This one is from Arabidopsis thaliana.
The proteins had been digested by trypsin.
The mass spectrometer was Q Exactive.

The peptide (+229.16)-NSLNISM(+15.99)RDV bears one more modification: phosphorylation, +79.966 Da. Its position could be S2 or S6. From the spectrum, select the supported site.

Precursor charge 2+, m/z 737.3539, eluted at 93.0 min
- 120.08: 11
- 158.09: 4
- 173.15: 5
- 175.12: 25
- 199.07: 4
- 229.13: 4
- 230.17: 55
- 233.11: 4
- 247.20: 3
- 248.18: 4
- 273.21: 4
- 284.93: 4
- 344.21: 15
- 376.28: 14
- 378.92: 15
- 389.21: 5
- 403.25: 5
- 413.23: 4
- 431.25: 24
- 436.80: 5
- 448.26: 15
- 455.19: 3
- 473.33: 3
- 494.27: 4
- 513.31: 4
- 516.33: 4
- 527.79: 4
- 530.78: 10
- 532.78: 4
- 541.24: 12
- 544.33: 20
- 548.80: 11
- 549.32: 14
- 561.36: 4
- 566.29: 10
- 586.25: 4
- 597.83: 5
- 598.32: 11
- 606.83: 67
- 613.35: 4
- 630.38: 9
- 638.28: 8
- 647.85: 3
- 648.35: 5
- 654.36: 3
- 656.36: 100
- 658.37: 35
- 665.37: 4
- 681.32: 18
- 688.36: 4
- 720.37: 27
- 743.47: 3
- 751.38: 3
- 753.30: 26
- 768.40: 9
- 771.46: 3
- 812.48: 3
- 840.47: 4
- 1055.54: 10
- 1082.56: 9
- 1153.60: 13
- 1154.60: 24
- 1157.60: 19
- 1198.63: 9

Compatible with b2 at 431.25, b3 at 544.33 and b4 at 658.37: S6. Not compatible: S2. It sits on S6: (+229.16)-NSLNIS(+79.97)M(+15.99)RDV.

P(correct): 99%
Identified fragments:
  230.17 whole tag
  233.11 y2
  344.21 b1
  389.21 y3
  403.25 a2
  413.23 b2-H2O
  431.25 b2
  516.33 a3
  544.33 b3
  630.38 a4
  658.37 b4
  688.36 precursor-H3PO4 2+
  743.47 a5
  771.46 b5
  840.47 b6-H3PO4